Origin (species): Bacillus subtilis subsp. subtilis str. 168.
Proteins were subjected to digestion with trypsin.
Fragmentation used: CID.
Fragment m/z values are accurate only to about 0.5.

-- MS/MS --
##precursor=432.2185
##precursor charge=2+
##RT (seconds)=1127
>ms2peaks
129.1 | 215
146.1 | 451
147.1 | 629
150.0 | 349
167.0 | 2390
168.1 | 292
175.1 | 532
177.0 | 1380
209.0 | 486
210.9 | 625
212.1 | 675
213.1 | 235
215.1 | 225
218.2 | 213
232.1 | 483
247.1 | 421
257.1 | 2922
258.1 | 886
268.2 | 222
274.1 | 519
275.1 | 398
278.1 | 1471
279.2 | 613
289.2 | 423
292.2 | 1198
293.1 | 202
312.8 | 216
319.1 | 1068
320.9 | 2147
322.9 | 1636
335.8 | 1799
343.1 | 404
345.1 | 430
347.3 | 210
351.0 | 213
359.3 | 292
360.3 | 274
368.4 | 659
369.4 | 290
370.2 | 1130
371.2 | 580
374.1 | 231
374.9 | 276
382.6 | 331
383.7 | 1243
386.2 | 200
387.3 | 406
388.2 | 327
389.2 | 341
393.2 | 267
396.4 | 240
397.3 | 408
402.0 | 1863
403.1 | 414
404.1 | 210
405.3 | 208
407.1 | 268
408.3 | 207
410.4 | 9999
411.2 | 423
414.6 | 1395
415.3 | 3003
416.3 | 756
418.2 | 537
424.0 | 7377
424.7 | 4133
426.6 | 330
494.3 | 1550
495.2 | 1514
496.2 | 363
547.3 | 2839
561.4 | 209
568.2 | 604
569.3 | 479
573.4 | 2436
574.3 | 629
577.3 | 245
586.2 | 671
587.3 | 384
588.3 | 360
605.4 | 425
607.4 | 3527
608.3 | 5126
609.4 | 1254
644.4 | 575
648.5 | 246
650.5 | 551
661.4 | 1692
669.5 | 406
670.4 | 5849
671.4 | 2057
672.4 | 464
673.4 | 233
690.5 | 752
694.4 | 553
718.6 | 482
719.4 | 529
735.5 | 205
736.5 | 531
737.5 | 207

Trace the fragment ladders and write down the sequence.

The precursor sits at m/z 432.2185 with charge 2+, so the neutral mass is 862.422 Da.

y ladder (C-terminus first), start = water + proton (19.018):
y1 147.1: +128.1 = K/Q
y2 278.1: +131.0 = M
y3 407.1: +129.0 = E
y4 494.3: +87.2 = S
y5 607.4: +113.1 = L/I
y6 735.5: +128.1 = K/Q
Step from the last y ion to MH+: 127.9 = A with the terminal +57.02

b-ion series, N-terminus onward, starting at 1.007 (a proton):
b2 257.1: +256.1 = possibly K/Q + K/Q
b3 370.2: +113.1 = L/I
b5 586.2: +216.0 = a gap (could be D + T, or E + S, in either order)
The last b ion falls 259.2 short of MH+ minus water, which corresponds to a gap (could be C(+57.02) + V, or K/Q + M, in either order)

The matching sequence is [+57.0215]-AQISEMK, which has a calculated mass of 862.422 Da. The ladders do not distinguish L from I or K from Q.

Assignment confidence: 0.85
Fragment matches:
y5 607.4
b2 257.1
y4 494.3
y2 278.1
b3 370.2
b5 586.2
y1 147.1
y3 407.1
y6 735.5